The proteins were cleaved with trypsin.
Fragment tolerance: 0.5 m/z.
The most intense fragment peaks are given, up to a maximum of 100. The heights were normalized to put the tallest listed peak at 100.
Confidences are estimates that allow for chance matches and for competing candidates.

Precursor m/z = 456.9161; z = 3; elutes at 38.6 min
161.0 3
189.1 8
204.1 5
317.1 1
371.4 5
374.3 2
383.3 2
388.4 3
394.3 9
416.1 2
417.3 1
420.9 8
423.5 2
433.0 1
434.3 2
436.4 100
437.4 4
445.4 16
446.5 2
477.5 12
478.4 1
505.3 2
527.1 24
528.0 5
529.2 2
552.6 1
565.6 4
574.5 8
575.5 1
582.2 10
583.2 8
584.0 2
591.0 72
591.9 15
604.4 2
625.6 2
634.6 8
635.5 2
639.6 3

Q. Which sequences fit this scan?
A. TSQVLVHVATEGK
Match confidence: 90%

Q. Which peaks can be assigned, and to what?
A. {"204.1": "y2", "371.4": "y7^2+", "420.9": "y8^2+", "477.5": "y9^2+", "527.1": "y10^2+", "591.0": "y11^2+", "394.3": "y11^3+", "634.6": "y12^2+", "189.1": "b2", "529.2": "b5", "161.0": "a2", "582.2": "y11-NH3^2+ or y11-H2O^2+"}

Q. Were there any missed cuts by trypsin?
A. It has none.

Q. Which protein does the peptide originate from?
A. Efflux RND transporter periplasmic adaptor subunit (C4618_03815, A0A7Z6RCV8, Streptococcus agalactiae), residues 226 to 238; it is shared, with other genes numbering 3.

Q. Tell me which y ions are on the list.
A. y2, y7, y8, y9, y10, y11 and y12.

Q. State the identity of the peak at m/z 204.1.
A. m/z: 204.1 | Ion: y2 | Description: the last 2 residues (GK), charge 1+